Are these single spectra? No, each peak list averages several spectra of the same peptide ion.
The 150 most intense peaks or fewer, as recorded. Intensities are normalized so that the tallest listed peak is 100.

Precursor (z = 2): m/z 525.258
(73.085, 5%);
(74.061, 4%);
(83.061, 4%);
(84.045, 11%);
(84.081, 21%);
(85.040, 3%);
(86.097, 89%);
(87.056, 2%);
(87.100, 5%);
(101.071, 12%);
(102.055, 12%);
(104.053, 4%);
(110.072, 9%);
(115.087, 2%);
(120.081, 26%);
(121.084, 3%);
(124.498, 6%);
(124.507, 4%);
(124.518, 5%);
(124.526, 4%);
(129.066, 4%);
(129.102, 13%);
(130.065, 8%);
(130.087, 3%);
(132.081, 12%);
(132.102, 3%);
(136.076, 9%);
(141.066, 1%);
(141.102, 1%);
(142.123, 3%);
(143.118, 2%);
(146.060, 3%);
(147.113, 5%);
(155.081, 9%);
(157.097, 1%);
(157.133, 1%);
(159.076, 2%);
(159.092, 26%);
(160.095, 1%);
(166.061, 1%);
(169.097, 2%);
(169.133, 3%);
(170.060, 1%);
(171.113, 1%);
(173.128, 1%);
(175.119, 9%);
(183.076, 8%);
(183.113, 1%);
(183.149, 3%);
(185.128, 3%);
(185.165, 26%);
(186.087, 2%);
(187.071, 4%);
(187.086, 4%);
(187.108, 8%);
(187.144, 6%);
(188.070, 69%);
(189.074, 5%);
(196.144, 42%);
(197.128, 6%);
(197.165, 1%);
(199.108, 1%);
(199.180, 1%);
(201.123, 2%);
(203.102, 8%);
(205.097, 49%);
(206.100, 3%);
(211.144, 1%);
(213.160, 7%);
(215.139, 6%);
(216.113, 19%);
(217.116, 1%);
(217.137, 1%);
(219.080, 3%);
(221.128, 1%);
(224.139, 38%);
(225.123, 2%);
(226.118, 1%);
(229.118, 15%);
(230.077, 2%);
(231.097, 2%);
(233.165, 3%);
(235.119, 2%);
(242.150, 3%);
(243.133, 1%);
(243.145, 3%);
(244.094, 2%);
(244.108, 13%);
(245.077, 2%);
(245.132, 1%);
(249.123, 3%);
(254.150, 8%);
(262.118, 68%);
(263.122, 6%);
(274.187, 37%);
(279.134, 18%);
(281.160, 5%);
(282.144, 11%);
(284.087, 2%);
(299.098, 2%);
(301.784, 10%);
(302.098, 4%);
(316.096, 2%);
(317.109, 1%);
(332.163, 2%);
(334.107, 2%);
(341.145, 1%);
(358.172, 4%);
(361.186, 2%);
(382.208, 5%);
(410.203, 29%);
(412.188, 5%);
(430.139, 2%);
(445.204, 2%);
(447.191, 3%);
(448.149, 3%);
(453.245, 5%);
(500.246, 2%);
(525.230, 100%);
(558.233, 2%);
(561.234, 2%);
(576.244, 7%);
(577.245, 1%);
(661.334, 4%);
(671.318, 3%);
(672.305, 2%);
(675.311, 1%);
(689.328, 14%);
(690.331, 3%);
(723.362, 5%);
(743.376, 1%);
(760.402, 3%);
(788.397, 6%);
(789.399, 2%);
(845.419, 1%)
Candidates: {"KNDSMLVGW": "confident"}
Molecular formula: C46H72N12O14S
Theoretical neutral mass: 1048.5012 Da
Order not shown by the fragments: K1-N2
Matched peaks: 205.10 (y1), 262.12 (y2), 361.19 (y3), 243.15 (b2), 358.17 (b3), 445.20 (b4), 576.24 (b5), 689.33 (b6), 788.40 (b7), 845.42 (b8), 187.09 (y1-H2O), 244.11 (y2-H2O), 226.12 (b2-NH3), 341.15 (b3-NH3), 558.23 (b5-H2O), 671.32 (b6-H2O), 672.31 (b6-NH3), 661.33 (a6), 760.40 (a7), 299.10 (internal NDS-H2O), 316.10 (internal DSM-H2O), 317.11 (internal NDS), 332.16 (internal SML), 334.11 (internal DSM), 447.19 (internal DSML), 448.15 (internal NDSM), 84.08 (immonium K-NH3), 86.10 (immonium L/I), 87.06 (immonium N), 104.05 (immonium M), 159.09 (immonium W), 87.10 (immonium L/I 13C), 160.10 (immonium W 13C), 206.10 (y1 13C), 263.12 (y2 13C), 577.25 (b5 13C), 690.33 (b6 13C), 789.40 (b7 13C)

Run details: Taxonomy: Escherichia coli. Method used for fragmentation: HCD.